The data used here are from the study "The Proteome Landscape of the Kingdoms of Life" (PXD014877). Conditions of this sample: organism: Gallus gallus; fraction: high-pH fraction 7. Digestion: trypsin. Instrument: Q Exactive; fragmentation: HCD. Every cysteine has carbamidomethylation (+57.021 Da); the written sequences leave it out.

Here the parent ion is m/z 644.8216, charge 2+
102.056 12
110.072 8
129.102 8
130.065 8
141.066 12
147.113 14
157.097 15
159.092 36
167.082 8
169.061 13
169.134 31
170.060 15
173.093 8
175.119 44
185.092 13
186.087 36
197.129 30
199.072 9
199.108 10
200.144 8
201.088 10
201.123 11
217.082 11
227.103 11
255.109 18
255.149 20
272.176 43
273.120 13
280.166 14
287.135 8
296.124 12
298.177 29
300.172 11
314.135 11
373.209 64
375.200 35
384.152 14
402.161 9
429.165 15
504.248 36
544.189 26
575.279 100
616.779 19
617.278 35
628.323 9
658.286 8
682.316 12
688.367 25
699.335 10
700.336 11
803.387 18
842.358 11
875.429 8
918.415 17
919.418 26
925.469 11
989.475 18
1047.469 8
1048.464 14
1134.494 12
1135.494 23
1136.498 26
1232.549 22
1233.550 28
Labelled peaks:
y1: 147.113
y3: 373.209
y7: 875.429
y8: 989.475
b2: 300.172
y1-H2O: 129.102
a2: 272.176
imm E: 102.056
imm W: 159.092
Match: WLNNM(ox)QIPEK - 90%
Mods: oxidation on M5; Chemical formula: C57H89N15O17S; Mass error: +0.4 ppm; Explained intensity: 17%; Neutral mass: 1287.629 Da; Residues whose order the peaks leave open: W1-L2, N4-I7, P8-E9
Likely also present: ANSEPVTPSEDDIAEAER [z=3] - y1 175.119, b2 186.087, b3 273.120, y3 375.200, b4 402.161, y5 575.279, y6 688.367, b7 699.335, y7 803.387, y8 918.415, y9 1047.469, y10 1134.494